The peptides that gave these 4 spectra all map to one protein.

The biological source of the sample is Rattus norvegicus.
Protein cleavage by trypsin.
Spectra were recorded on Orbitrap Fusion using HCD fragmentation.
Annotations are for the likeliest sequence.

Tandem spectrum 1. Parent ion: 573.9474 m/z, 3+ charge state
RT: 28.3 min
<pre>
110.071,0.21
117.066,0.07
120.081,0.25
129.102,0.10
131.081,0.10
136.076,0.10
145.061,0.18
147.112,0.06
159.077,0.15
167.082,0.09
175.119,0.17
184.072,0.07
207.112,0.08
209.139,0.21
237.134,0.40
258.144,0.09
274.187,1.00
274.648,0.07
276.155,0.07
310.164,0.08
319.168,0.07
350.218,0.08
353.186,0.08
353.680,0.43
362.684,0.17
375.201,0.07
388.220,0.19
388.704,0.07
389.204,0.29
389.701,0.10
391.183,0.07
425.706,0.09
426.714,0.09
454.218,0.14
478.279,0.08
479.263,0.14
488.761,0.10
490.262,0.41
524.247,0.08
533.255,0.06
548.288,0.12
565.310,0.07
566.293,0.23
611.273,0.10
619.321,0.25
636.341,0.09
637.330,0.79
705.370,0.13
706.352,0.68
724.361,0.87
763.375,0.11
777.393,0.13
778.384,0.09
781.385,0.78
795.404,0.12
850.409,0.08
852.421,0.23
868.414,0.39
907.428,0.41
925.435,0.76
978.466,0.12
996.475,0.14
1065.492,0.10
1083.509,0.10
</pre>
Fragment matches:
ion	m/z
y_1	175.119
y_2	274.187
y_4	490.262
y_7	781.385
y_8	868.414
y_9	925.435
b_2	237.134
b_3	350.218
b_4	479.263
b_5	566.293
b_6	637.330
b_6++	319.168
b_7	724.361
b_7++	362.684
b_8	795.404
b_9	852.421
b_9++	426.714
b_11	996.475
b_12	1083.509
y_7-H2O	763.375
y_8-H2O	850.409
y_8-H2O++	425.706
y_9-H2O	907.428
y_9-H2O++	454.218
b_5-H2O++	274.648
b_6-H2O	619.321
b_6-H2O++	310.164
b_7-H2O	706.352
b_7-H2O++	353.680
b_8-H2O	777.393
b_11-H2O	978.466
b_12-H2O	1065.492
b_12-H2O++	533.255
a_2	209.139
internal GS-CO	117.066
internal SA-CO	131.081
internal GS	145.061
internal SA	159.077
immonium H	110.071
immonium F	120.081
Candidates, best first:
* HVLQ(+0.98)SASAGSGSFTDVR - 85%
* none of these - 15%

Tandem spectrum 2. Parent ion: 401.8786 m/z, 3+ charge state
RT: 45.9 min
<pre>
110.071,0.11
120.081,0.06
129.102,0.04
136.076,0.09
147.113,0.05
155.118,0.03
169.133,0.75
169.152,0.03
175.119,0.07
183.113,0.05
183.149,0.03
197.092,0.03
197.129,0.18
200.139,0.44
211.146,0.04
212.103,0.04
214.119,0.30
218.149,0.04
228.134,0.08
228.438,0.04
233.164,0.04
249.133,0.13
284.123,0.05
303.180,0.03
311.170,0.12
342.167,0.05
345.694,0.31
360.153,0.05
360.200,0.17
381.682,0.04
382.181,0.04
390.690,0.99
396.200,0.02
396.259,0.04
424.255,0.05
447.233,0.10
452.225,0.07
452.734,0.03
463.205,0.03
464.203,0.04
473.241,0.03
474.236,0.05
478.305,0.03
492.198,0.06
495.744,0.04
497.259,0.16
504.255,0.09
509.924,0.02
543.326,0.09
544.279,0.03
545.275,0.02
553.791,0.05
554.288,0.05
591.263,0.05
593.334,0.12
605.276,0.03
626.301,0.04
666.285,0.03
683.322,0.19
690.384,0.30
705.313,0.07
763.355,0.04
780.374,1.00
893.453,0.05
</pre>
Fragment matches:
ion	m/z
y_1	175.119
y_2	303.180
y_3	360.200
y_4	497.259
y_4++	249.133
y_5	626.301
y_6	683.322
y_6++	342.167
y_7	780.374
y_7++	390.690
y_8	893.453
y_8++	447.233
y_9++	504.255
y_10++	553.791
b_2	197.129
b_3	311.170
b_4	424.255
y_7-NH3	763.355
y_7-H2O++	381.682
y_7-NH3++	382.181
y_9-NH3++	495.744
y_10-NH3++	545.275
a_2	169.133
a_4	396.259
parent-NH3+++	396.200
internal LP-CO	183.149
internal NL-CO	200.139
internal LP	211.146
internal VN	214.119
internal NL	228.134
internal PGE	284.123
immonium H	110.071
y_10++ iso1	554.288
Candidates, best first:
* PVNLPGEHGQR - 99%

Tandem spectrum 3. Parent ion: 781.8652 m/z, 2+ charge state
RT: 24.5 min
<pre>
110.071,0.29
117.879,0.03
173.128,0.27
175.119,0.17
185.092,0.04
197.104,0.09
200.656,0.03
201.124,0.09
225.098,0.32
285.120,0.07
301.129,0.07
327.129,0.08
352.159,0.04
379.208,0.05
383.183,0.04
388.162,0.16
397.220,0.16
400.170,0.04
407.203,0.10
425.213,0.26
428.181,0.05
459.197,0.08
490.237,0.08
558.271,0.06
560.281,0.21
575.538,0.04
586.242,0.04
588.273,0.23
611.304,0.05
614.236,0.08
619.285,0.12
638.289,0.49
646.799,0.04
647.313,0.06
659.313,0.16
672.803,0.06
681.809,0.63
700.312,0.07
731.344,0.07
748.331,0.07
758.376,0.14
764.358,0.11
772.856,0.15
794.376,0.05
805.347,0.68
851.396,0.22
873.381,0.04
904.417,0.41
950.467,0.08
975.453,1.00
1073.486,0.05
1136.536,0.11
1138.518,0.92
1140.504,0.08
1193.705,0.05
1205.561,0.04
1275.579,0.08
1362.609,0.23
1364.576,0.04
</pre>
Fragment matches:
ion	m/z
y_1	175.119
y_3	490.237
y_4	619.285
y_5	748.331
y_6	805.347
y_7	904.417
y_8	975.453
y_9	1138.518
y_10	1275.579
y_10++	638.289
y_11	1362.609
y_11++	681.809
y_12++	731.344
b_2	201.124
b_4	425.213
b_5	588.273
b_6	659.313
b_7	758.376
b_10	1073.486
y_11-H2O++	672.803
b_4-H2O	407.203
a_2	173.128
a_4	397.220
a_5	560.281
parent-H2O++	772.856
internal SH-CO	197.104
internal SH	225.098
internal HY	301.129
internal SHY	388.162
internal SHYA	459.197
immonium H	110.071
Candidates, best first:
* TVSHYAVGEEWER - 99%

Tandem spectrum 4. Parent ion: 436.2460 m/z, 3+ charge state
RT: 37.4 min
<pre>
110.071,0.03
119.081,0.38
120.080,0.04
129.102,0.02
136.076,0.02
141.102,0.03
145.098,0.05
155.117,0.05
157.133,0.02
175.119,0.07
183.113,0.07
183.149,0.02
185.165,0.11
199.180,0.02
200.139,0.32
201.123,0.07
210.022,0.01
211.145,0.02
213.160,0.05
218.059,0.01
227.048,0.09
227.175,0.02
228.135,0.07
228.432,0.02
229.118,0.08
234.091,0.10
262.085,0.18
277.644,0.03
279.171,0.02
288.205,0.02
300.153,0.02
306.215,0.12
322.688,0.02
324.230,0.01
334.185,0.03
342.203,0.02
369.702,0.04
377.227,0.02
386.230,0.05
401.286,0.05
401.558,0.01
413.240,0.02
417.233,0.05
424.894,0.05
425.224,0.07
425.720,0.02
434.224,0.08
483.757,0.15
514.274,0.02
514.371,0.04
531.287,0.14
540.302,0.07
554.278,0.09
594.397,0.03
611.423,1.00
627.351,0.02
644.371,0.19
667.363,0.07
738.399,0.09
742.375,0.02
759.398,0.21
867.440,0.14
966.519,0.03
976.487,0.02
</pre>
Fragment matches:
ion	m/z
y_1	175.119
y_4	554.278
y_4++	277.644
y_5	667.363
y_5++	334.185
y_6	738.399
y_6++	369.702
y_7	867.440
y_7++	434.224
y_8	966.519
y_8++	483.757
y_9++	540.302
b_2	228.135
y_7-H2O++	425.224
y_9-H2O++	531.287
a_2	200.139
internal VEA	300.153
internal IVE	342.203
internal IVEA	413.240
immonium H	110.071
Candidates, best first:
* NIIVEALHNQR - 99%

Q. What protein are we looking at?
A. Fibronectin (Fn1, P04937).